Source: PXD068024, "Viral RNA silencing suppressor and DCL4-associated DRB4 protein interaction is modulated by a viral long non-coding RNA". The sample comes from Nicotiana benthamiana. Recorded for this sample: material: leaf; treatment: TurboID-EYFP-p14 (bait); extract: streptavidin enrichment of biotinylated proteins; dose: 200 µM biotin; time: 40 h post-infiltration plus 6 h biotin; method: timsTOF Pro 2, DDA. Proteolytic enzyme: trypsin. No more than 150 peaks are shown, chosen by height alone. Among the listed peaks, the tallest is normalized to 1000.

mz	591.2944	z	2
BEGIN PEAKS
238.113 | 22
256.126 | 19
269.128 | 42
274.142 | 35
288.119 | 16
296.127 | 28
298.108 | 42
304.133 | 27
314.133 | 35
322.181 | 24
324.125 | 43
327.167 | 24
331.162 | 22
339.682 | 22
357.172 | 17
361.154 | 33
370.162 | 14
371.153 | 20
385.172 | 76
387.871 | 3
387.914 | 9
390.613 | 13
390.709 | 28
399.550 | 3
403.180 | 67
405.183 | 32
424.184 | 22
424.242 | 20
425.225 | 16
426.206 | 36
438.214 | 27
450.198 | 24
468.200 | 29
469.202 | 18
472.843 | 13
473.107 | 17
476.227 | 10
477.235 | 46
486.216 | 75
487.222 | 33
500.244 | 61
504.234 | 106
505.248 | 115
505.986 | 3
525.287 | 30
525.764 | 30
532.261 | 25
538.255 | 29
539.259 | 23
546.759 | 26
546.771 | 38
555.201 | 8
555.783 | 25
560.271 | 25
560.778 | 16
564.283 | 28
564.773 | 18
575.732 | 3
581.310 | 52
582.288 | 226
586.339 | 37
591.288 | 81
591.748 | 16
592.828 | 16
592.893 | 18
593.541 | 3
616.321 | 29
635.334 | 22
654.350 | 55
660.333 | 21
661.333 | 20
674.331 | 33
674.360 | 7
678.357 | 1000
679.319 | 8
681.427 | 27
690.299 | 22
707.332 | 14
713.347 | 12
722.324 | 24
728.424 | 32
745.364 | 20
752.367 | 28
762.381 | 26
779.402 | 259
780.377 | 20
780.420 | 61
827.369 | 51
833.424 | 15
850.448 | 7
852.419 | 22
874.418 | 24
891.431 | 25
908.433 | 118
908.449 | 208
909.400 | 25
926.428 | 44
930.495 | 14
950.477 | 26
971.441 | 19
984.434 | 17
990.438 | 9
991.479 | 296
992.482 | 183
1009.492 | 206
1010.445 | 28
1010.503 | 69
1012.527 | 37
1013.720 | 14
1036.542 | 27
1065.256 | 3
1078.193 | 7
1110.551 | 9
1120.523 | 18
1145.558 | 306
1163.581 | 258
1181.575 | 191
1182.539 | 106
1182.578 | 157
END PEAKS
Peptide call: ATTETPGTTFR 99%
Mods: none; Theoretical neutral mass: 1180.5724 Da; Share of listed intensity explained: 55%; Bonds covered: 7 of 10; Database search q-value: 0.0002; Order taken from the database: G7-T9, F10-R11
What each peak is: y2 at 322.18 | y5 at 581.31 | y6 at 678.36 | y6++ at 339.68 | y7 at 779.40 | y8 at 908.45 | y9 at 1009.49 | y9++ at 505.25 | y10 at 1110.55 | y10++ at 555.78 | b3 at 274.14 | b4 at 403.18 | b5 at 504.23 | y5-NH3 at 564.28 | y7-NH3 at 762.38 | y8-NH3 at 891.43 | y9-H2O at 991.48 | y10-H2O++ at 546.77 | b3-H2O at 256.13 | b4-H2O at 385.17 | b5-H2O at 486.22 | parent-H2O++ at 582.29 | parent at 1181.58 | b5-H2O M+1 at 487.22 | y9-H2O M+1 at 992.48 | y9 M+1 at 1010.50 | parent M+1 at 1182.58